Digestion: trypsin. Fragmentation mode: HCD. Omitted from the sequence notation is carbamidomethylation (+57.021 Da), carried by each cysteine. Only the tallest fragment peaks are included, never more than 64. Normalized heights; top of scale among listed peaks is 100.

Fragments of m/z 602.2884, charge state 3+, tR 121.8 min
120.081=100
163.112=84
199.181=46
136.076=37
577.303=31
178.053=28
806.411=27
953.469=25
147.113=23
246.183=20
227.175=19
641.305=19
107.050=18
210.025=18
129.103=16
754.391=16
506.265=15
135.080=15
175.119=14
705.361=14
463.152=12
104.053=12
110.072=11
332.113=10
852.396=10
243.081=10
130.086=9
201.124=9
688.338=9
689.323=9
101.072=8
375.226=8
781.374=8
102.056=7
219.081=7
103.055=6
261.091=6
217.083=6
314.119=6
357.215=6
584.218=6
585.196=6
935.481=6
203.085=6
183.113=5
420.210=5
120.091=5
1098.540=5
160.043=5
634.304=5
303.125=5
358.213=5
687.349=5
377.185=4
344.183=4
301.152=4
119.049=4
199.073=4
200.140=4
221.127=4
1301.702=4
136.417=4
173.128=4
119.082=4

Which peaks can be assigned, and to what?
101.072 is imm(Q) | 102.056 is imm(E) | 104.053 is imm(M) | 120.081 is imm(F) | 129.103 is y1-H2O | 130.086 is y1-NH3 | 136.076 is imm(Y) | 147.113 is y1 | 199.073 is internal SE-H2O | 199.181 is a2 | 203.085 is internal AM | 217.083 is internal SE | 219.081 is internal MS | 227.175 is b2 | 243.081 is internal ME-H2O | 246.183 is y2 | 261.091 is internal ME | 301.152 is internal TQA | 344.183 is y6-H2O++ | 357.215 is y3-H2O | 358.213 is b3 | 375.226 is y3 | 377.185 is internal FTQ | 463.152 is internal MSED | 506.265 is y4 | 577.303 is y5 | 687.349 is y6-H2O | 688.338 is y6-NH3 | 689.323 is b6 | 705.361 is y6 | 806.411 is y7 | 852.396 is b7 | 935.481 is y8-H2O | 953.469 is y8 | 1098.540 is y9-H2O

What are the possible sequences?
LLMSEDYFTQAMEVK (99%)

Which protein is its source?
Leucine-rich PPR motif-containing protein, mitochondrial (LRPPRC, P42704), residues 1076 to 1090.

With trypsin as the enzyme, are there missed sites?
The peptide contains none.

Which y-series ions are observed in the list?
y1, y2, y3, y4, y5, y6, y7 and y8.